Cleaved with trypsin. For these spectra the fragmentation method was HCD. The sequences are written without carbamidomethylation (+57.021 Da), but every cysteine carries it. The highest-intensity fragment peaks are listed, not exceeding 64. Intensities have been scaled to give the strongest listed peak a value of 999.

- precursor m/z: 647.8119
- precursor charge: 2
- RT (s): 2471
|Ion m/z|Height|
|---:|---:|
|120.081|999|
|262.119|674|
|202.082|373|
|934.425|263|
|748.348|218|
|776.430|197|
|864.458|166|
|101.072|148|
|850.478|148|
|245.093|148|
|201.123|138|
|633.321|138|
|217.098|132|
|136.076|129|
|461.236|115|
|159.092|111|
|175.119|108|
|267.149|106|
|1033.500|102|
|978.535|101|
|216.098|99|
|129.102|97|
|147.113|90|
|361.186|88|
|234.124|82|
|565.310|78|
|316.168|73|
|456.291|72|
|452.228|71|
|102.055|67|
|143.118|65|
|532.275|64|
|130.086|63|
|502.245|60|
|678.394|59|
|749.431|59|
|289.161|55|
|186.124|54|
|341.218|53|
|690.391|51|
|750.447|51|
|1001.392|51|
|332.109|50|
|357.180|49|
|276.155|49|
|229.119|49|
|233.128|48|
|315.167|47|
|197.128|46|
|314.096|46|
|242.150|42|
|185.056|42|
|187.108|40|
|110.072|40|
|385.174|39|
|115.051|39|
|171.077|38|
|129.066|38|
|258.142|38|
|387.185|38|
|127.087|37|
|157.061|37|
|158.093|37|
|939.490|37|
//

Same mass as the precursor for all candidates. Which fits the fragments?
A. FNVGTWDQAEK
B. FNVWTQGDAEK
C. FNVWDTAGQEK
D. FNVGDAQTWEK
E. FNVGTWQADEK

Option: C; peptide: FNVWDTAGQEK. Count of matched b and y ions: 6 for A, 7 for B, 10 for C, 6 for D and 6 for E.

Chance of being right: 0.90
Fragment assignments: 101.072 = Imm-Q, 102.055 = Imm-E, 120.081 = Imm-F, 129.066 = int. AG, 129.102 = y1-18, 130.086 = y1-17, 147.113 = y1, 159.092 = Imm-W, 234.124 = a2, 245.093 = b2-17, 258.142 = y2-18, 262.119 = b2, 276.155 = y2, 361.186 = b3, 387.185 = y3-17, 461.236 = y4, 532.275 = y5, 633.321 = y6, 748.348 = y7, 934.425 = y8, 1033.500 = y9
Probable second peptide in the scan: SNIQTAILYGGR [z=2] - 175.119 = y1, 202.082 = b2, 289.161 = y3, 315.167 = b3, 452.228 = y4, 565.310 = y5, 678.394 = y6, 749.431 = y7, 850.478 = y8, 978.535 = y9